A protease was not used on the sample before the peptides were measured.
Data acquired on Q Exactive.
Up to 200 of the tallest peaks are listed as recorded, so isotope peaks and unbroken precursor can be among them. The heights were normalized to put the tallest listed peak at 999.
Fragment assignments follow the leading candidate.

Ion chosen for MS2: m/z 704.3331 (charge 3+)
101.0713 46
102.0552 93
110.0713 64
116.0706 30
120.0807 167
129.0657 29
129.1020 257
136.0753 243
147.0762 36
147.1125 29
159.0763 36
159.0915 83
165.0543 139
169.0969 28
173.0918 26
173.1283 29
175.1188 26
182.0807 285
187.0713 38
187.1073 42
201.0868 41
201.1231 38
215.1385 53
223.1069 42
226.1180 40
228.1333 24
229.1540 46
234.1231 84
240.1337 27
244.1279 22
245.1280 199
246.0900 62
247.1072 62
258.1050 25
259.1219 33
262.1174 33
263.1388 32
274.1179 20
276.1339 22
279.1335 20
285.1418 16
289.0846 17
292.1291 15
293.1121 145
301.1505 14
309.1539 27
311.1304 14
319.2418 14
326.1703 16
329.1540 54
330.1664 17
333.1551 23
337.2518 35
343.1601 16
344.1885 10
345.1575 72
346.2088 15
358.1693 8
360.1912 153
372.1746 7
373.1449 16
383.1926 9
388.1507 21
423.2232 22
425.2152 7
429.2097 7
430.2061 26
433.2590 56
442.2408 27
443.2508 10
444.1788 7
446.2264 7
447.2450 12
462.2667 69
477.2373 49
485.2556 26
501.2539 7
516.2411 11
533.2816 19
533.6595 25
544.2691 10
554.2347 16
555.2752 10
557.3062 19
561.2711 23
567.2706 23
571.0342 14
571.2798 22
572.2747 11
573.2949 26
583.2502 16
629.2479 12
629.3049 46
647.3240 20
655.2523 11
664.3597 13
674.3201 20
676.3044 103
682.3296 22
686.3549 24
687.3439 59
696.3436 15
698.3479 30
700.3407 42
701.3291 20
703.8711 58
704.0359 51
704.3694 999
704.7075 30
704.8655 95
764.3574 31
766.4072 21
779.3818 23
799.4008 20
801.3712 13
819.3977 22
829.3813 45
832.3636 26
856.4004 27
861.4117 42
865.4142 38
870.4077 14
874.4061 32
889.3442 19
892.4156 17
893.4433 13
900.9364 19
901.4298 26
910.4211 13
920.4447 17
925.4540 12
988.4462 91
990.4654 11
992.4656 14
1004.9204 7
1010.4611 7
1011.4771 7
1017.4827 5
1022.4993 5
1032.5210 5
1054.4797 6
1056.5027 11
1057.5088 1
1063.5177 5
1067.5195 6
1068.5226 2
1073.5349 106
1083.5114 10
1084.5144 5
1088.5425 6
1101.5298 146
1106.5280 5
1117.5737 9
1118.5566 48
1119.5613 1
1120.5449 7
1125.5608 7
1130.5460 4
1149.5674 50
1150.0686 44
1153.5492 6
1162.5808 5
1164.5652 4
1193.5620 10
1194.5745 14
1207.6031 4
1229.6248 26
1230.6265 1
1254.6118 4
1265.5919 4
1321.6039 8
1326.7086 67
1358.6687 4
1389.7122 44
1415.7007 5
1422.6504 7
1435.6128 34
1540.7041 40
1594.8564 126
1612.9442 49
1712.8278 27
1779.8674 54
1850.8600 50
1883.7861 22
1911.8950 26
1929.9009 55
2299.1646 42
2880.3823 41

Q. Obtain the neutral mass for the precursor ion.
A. Take the m/z, subtract 1.00728, multiply what remains by 3, and you get 2109.977 Da.

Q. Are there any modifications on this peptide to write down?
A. Modifications to report: none.

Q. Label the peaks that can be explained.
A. 182.0807 = y1 +Y; 1010.4611 = y9; 276.1339 = b2 +FQ; 561.2711 = b4 +ER; 676.3044 = b5 +D; 874.4061 = b7 +PT; 988.4462 = b8 +N; 1101.5298 = b9 +I; 1229.6248 = b10 +K; 1415.7007 = b11 +W; 865.4142 = b15 2+; 900.9364 = b16 2+ +A; 1929.9009 = b17 +E; 293.1121 = y2-H2O; 1321.6039 = y12-NH3; 388.1507 = b3-NH3; 856.4004 = b7-H2O; 1083.5114 = b9-H2O; 892.4156 = b16-NH3 2+; 1911.8950 = b17-H2O; 533.2816 = a4; 1073.5349 = a9; 101.0713 = imm(Q); 102.0552 = imm(E); 120.0807 = imm(F); 136.0753 = imm(Y); 159.0915 = imm(W); 1084.5144 = b9-H2O iso1; 1230.6265 = b10 iso1

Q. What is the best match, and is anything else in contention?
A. FQERDPTNIKWGEAGAEY [almost certain, 99%]

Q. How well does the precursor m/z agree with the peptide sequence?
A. m/z calculated: 704.3325. Resulting error: +0.9 ppm.

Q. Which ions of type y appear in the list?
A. y1 and y9.

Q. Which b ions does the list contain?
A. b2, b4, b5, b7, b8, b9, b10, b11, b15, b16 and b17.